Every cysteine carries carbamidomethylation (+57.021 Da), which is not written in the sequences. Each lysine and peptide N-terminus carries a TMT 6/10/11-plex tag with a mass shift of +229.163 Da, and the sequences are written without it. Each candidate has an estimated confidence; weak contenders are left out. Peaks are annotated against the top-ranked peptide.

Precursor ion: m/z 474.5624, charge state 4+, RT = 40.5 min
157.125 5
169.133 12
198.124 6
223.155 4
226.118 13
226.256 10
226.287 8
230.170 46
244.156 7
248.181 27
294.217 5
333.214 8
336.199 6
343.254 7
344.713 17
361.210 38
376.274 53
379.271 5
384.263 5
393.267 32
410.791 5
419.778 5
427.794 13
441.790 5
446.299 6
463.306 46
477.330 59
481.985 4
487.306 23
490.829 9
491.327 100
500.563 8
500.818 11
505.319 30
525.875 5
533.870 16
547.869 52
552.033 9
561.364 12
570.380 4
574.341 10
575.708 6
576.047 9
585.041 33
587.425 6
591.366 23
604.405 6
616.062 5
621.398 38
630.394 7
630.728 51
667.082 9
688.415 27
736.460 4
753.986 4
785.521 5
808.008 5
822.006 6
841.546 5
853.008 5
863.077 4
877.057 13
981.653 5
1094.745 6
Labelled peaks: 376.274 y1 +K, 463.306 y2 +S, 591.366 y3 +Q, 688.415 y4 +P, 344.713 y4++, 587.425 b1 +K, 294.217 b1++, 785.521 b3 +PT, 393.267 b3++, 441.790 b4++ +P, 981.653 b5 +V, 491.327 b5++, 1094.745 b6 +L, 547.869 b6++, 604.405 b7++ +L, 223.155 y2-H2O++, 574.341 y3-NH3, 336.199 y4-NH3++, 384.263 b3-H2O++, 198.124 internal PQ-CO, 226.118 internal PQ, 621.398 internal PTPVLL, 230.170 tag ion
Candidate: KPTPVLLPQSK (confidence 0.99)
Mods: only the fixed ones
Formula: C80[13C]12H158N17[15N]3O21
Precursor mass error: -1.0 ppm
Organism: Homo sapiens
Order not shown by the fragments: P2-T3

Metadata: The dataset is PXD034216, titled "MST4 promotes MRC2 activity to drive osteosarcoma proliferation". Material from Homo sapiens was analysed. Sample conditions: strain: SaOS-2; material: osteosarcoma cells; tmt mix: MST4 overexpression and empty vector control, three replicates each. Proteolysis: trypsin. Precursors were fragmented using HCD; instrument: Orbitrap Fusion.